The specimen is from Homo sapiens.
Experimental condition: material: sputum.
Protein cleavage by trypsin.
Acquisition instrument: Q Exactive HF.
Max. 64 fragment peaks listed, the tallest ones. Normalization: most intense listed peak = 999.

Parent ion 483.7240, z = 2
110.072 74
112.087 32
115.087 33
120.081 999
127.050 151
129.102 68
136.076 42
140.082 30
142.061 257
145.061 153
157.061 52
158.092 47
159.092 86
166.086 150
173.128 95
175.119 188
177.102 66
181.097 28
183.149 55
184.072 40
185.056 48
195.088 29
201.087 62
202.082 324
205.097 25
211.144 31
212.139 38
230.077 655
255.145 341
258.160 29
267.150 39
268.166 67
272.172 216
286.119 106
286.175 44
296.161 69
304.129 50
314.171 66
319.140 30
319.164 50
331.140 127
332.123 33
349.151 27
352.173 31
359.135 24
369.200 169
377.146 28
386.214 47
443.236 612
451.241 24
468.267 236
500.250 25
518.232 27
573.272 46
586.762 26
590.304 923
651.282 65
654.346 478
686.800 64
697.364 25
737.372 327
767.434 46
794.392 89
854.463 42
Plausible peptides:
  (cam)-DGFFGNPR (prob. 80%)
  D(cam)GFFGNPR (prob. 10%)
Too few site-determining ions to place the modification firmly.
Precursor neutral mass: 965.433 Da
Fragment assignments for the first candidate: Imm-F at 120.081; y5 at 590.304; b2 at 230.077; y4 at 443.236; y2-17 at 255.145; y6 at 737.372; a2 at 202.082; y2 at 272.172; y1 at 175.119; a1 at 145.061; y7 at 794.392; internal-GF-28 at 177.102; y1-17 at 158.092; y3 at 386.214; y5-17 at 573.272; Imm-R-17 at 112.087; internal-FGN at 319.140; b3 at 377.146; a3 at 349.151; internal-GF at 205.097; b3-18 at 359.135